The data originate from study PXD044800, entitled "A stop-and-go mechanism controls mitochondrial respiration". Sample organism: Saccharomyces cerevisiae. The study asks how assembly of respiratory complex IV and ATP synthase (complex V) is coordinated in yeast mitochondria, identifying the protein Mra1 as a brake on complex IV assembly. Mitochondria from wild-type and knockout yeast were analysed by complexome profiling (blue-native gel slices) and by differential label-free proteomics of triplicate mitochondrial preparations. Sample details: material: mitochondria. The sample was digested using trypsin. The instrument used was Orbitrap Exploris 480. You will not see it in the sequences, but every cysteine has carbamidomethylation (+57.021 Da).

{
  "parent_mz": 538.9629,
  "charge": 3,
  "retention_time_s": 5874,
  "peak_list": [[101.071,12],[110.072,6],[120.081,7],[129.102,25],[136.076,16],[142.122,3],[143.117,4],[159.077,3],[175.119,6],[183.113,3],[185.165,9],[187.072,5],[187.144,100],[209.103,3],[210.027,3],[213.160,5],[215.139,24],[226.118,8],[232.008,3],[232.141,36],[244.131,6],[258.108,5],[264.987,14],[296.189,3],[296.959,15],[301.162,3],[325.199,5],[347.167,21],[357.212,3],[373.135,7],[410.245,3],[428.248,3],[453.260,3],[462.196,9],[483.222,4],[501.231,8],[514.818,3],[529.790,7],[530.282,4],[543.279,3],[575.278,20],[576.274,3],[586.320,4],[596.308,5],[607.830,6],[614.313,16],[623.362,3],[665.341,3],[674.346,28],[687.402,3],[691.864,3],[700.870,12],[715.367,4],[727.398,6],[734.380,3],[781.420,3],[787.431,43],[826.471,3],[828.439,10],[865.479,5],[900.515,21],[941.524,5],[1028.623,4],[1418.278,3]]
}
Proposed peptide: TIADADKIIVLDN[Deamidated]GR (99%)
Mass error: +2.7 ppm | Intensity explained: 63% | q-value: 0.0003 | Protein: Iron-sulfur clusters transporter ATM1, mitochondrial (ATM1, P40416) | Protein positions: 635-649 | Protein's organism: Saccharomyces cerevisiae | Neutral mass: 1613.867 Da
Matched peaks:
mz,ion
159.077,internal AD-CO
175.119,y(1)
185.165,internal IV-CO
187.072,internal AD
187.144,a(2)
213.160,internal IV
215.139,b(2)
232.141,y(2)
244.131,internal DK
258.108,internal ADA
347.167,y(3)
357.212,internal DKI
373.135,internal ADAD
428.248,internal ADKI
462.196,y(4)
575.278,y(5)
674.346,y(6)
691.864,y(13)-H2O++
700.870,y(13)++
715.367,b(7)
787.431,y(7)
828.439,b(8)
900.515,y(8)
941.524,b(9)
1028.623,y(9)